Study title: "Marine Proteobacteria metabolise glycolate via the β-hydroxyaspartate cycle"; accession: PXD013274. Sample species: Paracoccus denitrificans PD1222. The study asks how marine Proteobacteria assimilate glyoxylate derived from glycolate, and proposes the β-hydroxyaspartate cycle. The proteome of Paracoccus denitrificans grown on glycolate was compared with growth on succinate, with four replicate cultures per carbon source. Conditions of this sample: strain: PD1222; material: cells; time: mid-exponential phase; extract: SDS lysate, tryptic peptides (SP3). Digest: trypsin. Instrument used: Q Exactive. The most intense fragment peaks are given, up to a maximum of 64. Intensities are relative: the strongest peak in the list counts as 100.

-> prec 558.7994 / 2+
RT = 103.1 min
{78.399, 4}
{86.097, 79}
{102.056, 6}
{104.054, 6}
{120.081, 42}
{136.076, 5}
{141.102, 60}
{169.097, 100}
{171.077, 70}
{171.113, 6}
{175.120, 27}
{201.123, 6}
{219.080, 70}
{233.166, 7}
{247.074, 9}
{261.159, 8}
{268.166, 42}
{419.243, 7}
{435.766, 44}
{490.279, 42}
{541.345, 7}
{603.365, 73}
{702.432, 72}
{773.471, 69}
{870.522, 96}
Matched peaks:
immonium L/I	86.10
immonium M	104.05
internal PA-CO	141.10
internal PA	169.10
internal AV	171.11
y1	175.12
a2	219.08
b2	247.07
internal PAV	268.17
y3	419.24
y8^2+	435.77
y4	490.28
y5	603.37
y6	702.43
y7	773.47
y8	870.52
Candidate: DMPAVLAMIR [0.99]
Formula: C48H85N13O13S2
Calculated mass: 1115.5831 Da
Mass error: +1.0 ppm
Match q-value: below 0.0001
Taxon: Paracoccus denitrificans
Precursor neutral mass: 1115.584 Da
Order not fixed by the main ion series: D1-M2, M8-I9